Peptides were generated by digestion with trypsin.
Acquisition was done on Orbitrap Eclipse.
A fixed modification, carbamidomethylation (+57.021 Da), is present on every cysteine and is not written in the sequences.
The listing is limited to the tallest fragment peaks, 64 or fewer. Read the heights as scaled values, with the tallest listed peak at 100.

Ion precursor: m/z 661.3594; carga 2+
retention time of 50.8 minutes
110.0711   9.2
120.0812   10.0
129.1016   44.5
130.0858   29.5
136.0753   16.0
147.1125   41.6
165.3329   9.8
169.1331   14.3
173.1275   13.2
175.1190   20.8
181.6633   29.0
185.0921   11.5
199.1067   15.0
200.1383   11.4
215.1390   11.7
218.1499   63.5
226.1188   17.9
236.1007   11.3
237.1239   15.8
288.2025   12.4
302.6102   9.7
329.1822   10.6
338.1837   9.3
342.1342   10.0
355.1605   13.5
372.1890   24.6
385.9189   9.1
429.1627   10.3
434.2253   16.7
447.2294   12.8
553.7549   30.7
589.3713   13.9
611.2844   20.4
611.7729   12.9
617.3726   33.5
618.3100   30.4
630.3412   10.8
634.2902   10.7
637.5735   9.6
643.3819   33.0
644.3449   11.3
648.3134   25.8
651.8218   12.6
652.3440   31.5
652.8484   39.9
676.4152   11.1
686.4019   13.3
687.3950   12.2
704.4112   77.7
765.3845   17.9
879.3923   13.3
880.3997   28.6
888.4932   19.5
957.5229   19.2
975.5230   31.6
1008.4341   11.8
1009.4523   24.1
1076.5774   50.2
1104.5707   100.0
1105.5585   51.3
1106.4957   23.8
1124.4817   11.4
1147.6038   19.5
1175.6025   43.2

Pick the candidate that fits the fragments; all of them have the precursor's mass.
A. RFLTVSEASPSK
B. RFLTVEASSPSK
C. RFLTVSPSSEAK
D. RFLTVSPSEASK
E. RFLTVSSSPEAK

C, which is RFLTVSPSSEAK.

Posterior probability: 99%
Fragment assignments: 1104.5707 (b10), 704.4112 (b6), 218.1499 (y2), 1076.5774 (a10), 129.1016 (y1-H2O), 1175.6025 (b11), 147.1125 (y1), 652.8484 (precursor-NH3 2+), 617.3726 (b5), 975.5230 (b9), 652.3440 (precursor-H2O 2+), 618.3100 (y6), 130.0858 (y1-NH3), 1147.6038 (y11-H2O), 888.4932 (b8), 957.5229 (b9-H2O), 434.2253 (y4), 686.4019 (b6-H2O), 215.1390 (LT internal), 185.0921 (SP internal), 200.1383 (y2-H2O), 676.4152 (a6), 329.1822 (y3-H2O), 120.0812 (immonium F)